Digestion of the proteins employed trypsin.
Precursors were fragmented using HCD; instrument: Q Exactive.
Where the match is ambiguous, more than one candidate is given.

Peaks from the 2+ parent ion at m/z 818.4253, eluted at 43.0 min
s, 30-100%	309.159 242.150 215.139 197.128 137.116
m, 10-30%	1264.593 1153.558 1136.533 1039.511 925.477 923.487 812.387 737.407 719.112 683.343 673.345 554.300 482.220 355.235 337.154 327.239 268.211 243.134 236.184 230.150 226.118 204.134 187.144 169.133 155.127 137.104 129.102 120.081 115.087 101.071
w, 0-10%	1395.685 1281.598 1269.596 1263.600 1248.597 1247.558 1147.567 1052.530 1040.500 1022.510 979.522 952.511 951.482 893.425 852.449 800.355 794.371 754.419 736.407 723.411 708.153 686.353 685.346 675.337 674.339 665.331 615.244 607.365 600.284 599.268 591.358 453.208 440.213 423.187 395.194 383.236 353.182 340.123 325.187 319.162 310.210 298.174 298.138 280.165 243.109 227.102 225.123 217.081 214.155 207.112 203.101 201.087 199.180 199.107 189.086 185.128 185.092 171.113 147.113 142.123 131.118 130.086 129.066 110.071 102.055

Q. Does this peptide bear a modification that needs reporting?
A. Yes, the peptide carries a heavy SILAC label on K15.

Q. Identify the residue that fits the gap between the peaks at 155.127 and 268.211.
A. Taking the difference yields 113.084, in agreement with leucine or isoleucine (L/I), residue mass 113.084.

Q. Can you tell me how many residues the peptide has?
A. 15 residues in total.

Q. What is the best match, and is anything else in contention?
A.
1) AGLLQNNLEEGNDLK[Label:13C(6)15N(2)] [99%]

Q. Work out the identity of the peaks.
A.
a2: 101.071
immonium E: 102.055
b2: 129.066
y1-H2O: 137.116
y1: 155.127
a3: 214.155
b3: 242.150
y2: 268.211
a4: 327.239
b4: 355.235
y3: 383.236
y5: 554.300
y6-H2O: 665.331
y6: 683.343
y7-H2O: 794.371
y7: 812.387
y8: 925.477
y9: 1039.511
y10-NH3: 1136.533
y10: 1153.558
y11-H2O: 1263.600
y11-NH3: 1264.593
y11: 1281.598